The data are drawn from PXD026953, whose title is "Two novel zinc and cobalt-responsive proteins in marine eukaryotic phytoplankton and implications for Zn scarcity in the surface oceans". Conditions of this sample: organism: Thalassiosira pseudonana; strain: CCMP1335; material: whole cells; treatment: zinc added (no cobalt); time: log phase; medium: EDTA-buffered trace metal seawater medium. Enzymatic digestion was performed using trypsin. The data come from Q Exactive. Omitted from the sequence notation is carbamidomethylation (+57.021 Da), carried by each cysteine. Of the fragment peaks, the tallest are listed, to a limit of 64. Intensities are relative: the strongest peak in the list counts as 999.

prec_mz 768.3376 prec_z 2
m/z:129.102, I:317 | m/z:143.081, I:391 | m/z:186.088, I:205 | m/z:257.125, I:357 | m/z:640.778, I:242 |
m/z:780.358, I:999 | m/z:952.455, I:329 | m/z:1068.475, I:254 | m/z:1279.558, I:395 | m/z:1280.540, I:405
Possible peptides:
  AANPDDTAPFEEMK 0.90
PTMs: none
Formula: C65H98N16O25S
Share of listed intensity explained: 77%
Bond coverage: 4 of 13
Order taken from the database: P4-D6, T7-A8, P9-K14
Ions assigned:
780.358	y6
952.455	y8
1279.558	y11
143.081	b2
257.125	b3
129.102	y1-H2O
186.088	internal AN